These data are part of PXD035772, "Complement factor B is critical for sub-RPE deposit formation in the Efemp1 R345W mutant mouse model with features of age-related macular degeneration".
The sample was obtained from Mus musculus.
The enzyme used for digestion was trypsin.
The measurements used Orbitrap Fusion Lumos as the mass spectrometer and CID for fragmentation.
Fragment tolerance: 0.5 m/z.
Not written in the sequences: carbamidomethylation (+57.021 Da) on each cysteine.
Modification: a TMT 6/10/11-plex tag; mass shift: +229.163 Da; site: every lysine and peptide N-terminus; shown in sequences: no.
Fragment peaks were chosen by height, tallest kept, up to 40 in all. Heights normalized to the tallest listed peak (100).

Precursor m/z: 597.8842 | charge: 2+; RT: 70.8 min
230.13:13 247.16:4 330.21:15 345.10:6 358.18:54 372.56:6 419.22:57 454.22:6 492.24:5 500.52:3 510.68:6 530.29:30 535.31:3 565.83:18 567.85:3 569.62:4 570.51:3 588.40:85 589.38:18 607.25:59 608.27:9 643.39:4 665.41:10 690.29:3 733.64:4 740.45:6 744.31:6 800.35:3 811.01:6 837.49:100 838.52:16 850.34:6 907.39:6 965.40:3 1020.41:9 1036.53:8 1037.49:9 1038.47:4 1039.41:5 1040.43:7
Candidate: QPPLPGK
Chance of being right: 95%
Modified residues: only the fixed ones; Calculated mass: 1193.7538 Da; Error: +0.0 ppm; Matched intensity: 61%; Cleavages seen: 4 of 6; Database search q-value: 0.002; From protein: Complement decay-accelerating factor, GPI-anchored (Cd55, Q61475); Organism: Mus musculus; Precursor neutral mass: 1193.754 Da
Assigned peaks:
330.21 → a1
358.18 → b1
419.22 → y6^2
530.29 → y3
535.31 → b3-NH3
588.40 → p-H2O^2
643.39 → y4
665.41 → b4
740.45 → y5
837.49 → y6
838.52 → y6+i